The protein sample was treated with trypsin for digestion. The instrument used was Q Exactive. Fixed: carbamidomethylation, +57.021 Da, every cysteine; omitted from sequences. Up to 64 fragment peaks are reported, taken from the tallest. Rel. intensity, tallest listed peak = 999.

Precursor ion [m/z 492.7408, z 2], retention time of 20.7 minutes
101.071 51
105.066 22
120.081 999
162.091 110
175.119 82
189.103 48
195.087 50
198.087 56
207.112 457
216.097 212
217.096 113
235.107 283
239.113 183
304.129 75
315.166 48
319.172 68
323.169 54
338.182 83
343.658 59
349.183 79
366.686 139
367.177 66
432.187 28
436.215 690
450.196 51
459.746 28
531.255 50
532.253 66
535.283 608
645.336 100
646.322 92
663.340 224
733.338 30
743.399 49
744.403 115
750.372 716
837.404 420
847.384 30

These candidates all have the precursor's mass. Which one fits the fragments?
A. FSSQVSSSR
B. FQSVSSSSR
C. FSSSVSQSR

A, sequence FSSQVSSSR. Matched ions (b and y): 9 for A, 4 for B and 5 for C.

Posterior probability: 99%
Assignments:
101.071 → Imm-Q
120.081 → Imm-F
175.119 → y1
198.087 → internal-SQ-H2O
207.112 → a2
216.097 → internal-SQ
217.096 → b2-H2O
235.107 → b2
304.129 → b3-H2O
315.166 → internal-SQV
323.169 → y6-H2O 2+
349.183 → y3
366.686 → y7-H2O 2+
367.177 → y7-NH3 2+
432.187 → b4-H2O
436.215 → y4
450.196 → b4
531.255 → b5-H2O
535.283 → y5
645.336 → y6-H2O
663.340 → y6
750.372 → y7
837.404 → y8